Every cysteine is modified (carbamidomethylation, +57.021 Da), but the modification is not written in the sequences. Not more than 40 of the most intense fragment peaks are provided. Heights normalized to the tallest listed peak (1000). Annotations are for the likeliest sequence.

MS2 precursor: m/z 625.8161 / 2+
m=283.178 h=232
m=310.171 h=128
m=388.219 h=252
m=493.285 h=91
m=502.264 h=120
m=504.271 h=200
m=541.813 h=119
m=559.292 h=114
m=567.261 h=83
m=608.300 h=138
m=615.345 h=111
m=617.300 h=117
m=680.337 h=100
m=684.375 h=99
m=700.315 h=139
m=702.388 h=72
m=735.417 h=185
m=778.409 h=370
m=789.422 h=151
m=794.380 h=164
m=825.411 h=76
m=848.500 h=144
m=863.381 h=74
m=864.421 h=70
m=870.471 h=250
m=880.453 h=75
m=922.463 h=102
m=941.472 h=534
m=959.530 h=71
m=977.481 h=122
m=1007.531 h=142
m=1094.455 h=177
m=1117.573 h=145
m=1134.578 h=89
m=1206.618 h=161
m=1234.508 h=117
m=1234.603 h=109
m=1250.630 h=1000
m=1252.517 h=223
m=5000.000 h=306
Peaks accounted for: 310.171 (y_2), 684.375 (y_5), 870.471 (y_7), 1007.531 (y_8), 504.271 (y_8++), 567.261 (b_5), 680.337 (b_6), 794.380 (b_7), 1117.573 (y_9-H2O), 559.292 (y_9-H2O++), 617.300 (p-NH3++)
Peptide call: DQHSVLNFYK - near certain, 99%
Formula: C57H83N15O17
Calculated monoisotopic mass: 1249.6091 Da
Backbone bonds with an ion: 6 of 9
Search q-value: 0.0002
Order not fixed by the main ion series: D1-Q2, S4-V5, Y9-K10

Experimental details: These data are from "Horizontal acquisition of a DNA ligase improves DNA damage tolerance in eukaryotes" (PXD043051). Derived from Adineta vaga. Experimental condition: material: whole animal soluble protein extract. Proteins were subjected to digestion with trypsin. MS instrument: timsTOF Pro.